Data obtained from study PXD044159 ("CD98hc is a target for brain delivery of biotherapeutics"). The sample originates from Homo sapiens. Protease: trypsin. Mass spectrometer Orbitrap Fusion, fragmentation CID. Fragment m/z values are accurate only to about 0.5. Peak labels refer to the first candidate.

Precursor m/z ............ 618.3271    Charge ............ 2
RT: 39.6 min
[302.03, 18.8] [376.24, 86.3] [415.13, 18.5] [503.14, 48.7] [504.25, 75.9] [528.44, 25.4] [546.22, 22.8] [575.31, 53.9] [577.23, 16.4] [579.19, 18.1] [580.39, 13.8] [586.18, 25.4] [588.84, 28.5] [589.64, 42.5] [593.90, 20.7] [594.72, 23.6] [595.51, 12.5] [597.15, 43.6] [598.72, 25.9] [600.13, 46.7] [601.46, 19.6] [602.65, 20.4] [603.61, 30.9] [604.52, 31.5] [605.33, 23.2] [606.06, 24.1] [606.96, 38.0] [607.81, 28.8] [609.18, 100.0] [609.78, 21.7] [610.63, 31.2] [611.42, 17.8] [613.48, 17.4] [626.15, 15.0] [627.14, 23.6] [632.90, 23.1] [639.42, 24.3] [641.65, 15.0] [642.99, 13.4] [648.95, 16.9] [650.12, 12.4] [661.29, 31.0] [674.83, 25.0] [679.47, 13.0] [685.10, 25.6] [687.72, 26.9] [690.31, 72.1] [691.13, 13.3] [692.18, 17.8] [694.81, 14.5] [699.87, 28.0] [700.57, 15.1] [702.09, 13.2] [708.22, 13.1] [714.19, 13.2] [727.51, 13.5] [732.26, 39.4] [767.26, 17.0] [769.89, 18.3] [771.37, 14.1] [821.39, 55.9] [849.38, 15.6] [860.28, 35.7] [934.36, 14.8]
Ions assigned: y1 (376.24), y2 (504.25), y3 (575.31), y4 (690.31), y5 (821.39), y6 (934.36), y7 2+ (503.14), b3 (302.03), b4 (415.13), b5 (546.22), b6 (661.29), b7 (732.26), b8 (860.28), precursor-H2O 2+ (609.18), y4 13C (691.13)
Best hit: TEALMDAQK[+229.1629], probability 99%
Modified residues: a TMT 6/10/11-plex tag on K9
Calculated monoisotopic mass: 1234.6430 Da
Intensity explained: 39%
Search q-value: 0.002
Protein match: Laminin subunit beta-2 (LAMB2, P55268)
Residues: 1368-1376
Species: Homo sapiens
Neutral mass: 1234.640 Da